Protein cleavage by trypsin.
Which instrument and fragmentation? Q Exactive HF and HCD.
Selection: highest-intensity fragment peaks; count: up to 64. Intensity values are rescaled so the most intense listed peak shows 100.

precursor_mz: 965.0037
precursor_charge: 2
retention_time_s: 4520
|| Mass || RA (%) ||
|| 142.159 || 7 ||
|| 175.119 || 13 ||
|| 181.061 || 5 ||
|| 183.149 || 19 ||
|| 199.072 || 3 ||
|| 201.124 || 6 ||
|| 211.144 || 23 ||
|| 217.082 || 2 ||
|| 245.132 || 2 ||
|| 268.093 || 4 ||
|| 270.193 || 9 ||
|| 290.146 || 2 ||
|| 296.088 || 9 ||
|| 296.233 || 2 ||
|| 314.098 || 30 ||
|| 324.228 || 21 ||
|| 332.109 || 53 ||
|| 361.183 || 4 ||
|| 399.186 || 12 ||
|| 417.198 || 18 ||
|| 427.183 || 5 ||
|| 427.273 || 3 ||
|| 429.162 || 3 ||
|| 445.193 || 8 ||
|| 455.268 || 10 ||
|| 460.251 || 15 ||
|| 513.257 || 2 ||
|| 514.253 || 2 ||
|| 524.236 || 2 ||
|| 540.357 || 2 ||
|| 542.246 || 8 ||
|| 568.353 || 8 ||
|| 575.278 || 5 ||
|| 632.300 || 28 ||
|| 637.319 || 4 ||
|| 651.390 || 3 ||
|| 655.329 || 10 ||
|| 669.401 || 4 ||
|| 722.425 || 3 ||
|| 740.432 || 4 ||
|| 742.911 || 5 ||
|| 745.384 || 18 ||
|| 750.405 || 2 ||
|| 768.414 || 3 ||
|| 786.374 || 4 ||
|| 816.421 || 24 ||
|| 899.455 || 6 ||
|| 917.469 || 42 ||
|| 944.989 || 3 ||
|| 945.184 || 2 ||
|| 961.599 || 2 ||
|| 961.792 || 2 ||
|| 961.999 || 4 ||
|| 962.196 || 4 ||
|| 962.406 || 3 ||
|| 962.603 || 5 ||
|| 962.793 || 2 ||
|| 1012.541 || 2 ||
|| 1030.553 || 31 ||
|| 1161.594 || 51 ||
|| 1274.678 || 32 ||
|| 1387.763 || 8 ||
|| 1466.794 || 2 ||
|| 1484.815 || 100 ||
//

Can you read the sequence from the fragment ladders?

The 2+ precursor at m/z 965.0037 corresponds to a neutral mass of 1927.993 Da.

y series | from C-terminus | start H2O + H+ (19.018):
y1 175.119: +156.101 = R
y2 290.146: +115.027 = D
y3 361.183: +71.037 = A
y4 460.251: +99.068 = V
y5 575.278: +115.027 = D
y6 632.300: +57.022 = G
y7 745.384: +113.084 = L/I
y8 816.421: +71.037 = A
y9 917.469: +101.048 = T
y10 1030.553: +113.084 = L/I
y11 1161.594: +131.041 = M
y12 1274.678: +113.084 = L/I
y13 1387.763: +113.085 = L/I
y14 1484.815: +97.052 = P
Step from the final y ion to the whole peptide (MH+): 444.19 = a gap of unknown composition

In the b series, reading runs from the N-terminus and begins at a proton (1.007):
b2 217.082: +216.075 = a gap (could be D + T, or E + S, in either order)
b3 332.109: +115.027 = D
b4 445.193: +113.084 = L/I
b5 542.246: +97.053 = P
b6 655.329: +113.083 = L/I
b7 768.414: +113.085 = L/I
b8 899.455: +131.041 = M
b9 1012.541: +113.086 = L/I

That gives [216.075 Da]DLPLLMLTALGDVADR; these steps do not settle the rest. L is written for L/I.

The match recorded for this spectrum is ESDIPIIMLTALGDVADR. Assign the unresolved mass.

Gap 216.075 -> ES (216.075)
Peptide mass: 1927.992 Da (calculated).

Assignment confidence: 99%
Ion assignments: 175.119 is y1; 290.146 is y2; 361.183 is y3; 460.251 is y4; 575.278 is y5; 632.300 is y6; 745.384 is y7; 816.421 is y8; 917.469 is y9; 1030.553 is y10; 1161.594 is y11; 1274.678 is y12; 1387.763 is y13; 1484.815 is y14; 742.911 is y14^2+; 217.082 is b2; 332.109 is b3; 445.193 is b4; 542.246 is b5; 655.329 is b6; 768.414 is b7; 899.455 is b8; 1012.541 is b9; 1466.794 is y14-H2O; 199.072 is b2-H2O; 314.098 is b3-H2O; 427.183 is b4-H2O; 524.236 is b5-H2O; 637.319 is b6-H2O; 750.405 is b7-H2O; 417.198 is a4; 514.253 is a5; 183.149 is internal IP-CO; 211.144 is internal IP; 245.132 is internal IM; 324.228 is internal IPI; 455.268 is internal PIIM; 568.353 is internal PIIML; 669.401 is internal PIIMLT